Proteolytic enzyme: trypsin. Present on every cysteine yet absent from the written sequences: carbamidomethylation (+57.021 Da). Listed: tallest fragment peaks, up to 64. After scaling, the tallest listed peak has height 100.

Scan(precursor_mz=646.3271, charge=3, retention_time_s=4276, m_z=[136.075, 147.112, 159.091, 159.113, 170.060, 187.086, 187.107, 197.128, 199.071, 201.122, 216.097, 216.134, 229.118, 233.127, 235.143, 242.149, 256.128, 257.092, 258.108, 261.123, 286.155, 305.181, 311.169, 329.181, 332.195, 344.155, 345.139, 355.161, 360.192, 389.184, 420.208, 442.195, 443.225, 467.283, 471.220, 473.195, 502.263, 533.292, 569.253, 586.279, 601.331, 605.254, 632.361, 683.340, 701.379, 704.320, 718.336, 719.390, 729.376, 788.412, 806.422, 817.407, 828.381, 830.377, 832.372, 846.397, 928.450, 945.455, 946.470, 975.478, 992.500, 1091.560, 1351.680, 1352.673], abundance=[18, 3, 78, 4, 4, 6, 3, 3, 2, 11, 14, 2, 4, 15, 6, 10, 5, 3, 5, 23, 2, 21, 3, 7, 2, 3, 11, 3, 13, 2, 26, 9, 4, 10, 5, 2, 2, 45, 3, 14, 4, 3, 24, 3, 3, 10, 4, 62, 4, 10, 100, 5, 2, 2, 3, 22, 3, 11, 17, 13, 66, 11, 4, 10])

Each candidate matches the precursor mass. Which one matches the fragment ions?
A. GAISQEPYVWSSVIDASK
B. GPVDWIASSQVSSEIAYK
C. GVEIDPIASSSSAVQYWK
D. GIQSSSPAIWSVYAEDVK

Answer: A (GAISQEPYVWSSVIDASK). Matching the b and y ions to the spectrum gives 16 for A, 1 for B, 1 for C and 1 for D.

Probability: 99%
Fragment ions: 136.075 (Imm-Y); 147.112 (y1); 159.091 (Imm-W); 159.113 (internal SV-CO); 187.107 (internal SV); 201.122 (internal IS); 216.097 (internal SQ); 216.134 (y2-H2O); 229.118 (internal ID); 233.127 (internal PY-CO); 242.149 (b3); 258.108 (internal QE); 261.123 (internal PY); 286.155 (internal VW); 305.181 (y3); 311.169 (b4-H2O); 329.181 (b4); 345.139 (internal SQE); 355.161 (internal QEP); 360.192 (internal PYV); 420.208 (y4); 442.195 (internal SQEP); 533.292 (y5); 569.253 (b6-NH3); 586.279 (b6); 632.361 (y6); 683.340 (b7); 701.379 (y7-H2O); 719.390 (y7); 788.412 (y8-H2O); 806.422 (y8); 828.381 (b8-H2O); 846.397 (b8); 945.455 (b9); 975.478 (y9-NH3); 992.500 (y9); 1091.560 (y10); 1351.680 (y12)